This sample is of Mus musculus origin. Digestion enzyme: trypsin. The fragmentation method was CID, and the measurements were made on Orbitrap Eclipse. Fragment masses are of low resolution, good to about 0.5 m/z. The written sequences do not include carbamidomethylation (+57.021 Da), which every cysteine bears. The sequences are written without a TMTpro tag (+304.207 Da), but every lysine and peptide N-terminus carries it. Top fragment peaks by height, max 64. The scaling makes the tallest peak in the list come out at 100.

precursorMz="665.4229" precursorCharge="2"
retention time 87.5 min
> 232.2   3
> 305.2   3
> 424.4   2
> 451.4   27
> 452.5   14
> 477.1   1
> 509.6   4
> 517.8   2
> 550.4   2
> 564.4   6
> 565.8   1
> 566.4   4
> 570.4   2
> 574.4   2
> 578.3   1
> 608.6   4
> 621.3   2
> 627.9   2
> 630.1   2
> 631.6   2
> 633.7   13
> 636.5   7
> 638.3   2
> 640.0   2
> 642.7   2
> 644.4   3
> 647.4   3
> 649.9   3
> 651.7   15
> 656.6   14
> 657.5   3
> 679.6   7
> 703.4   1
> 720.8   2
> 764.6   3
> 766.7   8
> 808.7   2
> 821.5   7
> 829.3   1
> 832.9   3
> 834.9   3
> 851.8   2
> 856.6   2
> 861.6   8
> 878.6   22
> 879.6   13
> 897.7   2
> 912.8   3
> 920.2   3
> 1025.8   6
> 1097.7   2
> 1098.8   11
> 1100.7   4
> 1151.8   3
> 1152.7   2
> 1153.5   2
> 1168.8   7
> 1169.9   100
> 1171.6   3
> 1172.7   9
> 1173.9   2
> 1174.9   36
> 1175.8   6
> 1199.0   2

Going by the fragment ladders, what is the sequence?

Converting the precursor at m/z 665.4229 (2+) to neutral mass gives 1328.831 Da.

Beginning at water plus a proton (19.018), read the y ions from the C-terminus:
y1 451.4: +432.4 = K(+304.21)
y2 564.4: +113.0 = L/I
y3 651.7: +87.3 = S
y4 764.6: +112.9 = L/I
y5 821.5: +56.9 = G
y6 878.6: +57.1 = G
Remainder from the last y ion to MH+: 451.2 = F with the terminal +304.21

b series, read from the N-terminus, starting from a proton (1.007):
b? 566.4: +565.4 = perhaps C(+57.02) + T, or F + N, or M(+15.99) + N, after taking off the terminal +304.21 (order unknown)
b? 679.6: +113.2 = L/I
b? 766.7: +87.1 = S
Beyond the last b ion, up to the whole peptide (MH+, less water): 545.1 = perhaps K(+304.21) + L/I (order unknown)

The spectrum is assigned to FGGLSIK, calculated mass 1328.831 Da. Note that the steps do not separate L from I.

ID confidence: 99%
Peaks accounted for:
  451.4 y1
  564.4 y2
  651.7 y3
  764.6 y4
  821.5 y5
  878.6 y6
  566.4 b3
  679.6 b4
  766.7 b5
  633.7 y3-H2O
  424.4 a1
  861.6 b6-H2O or y6-NH3
  656.6 p-H2O 2+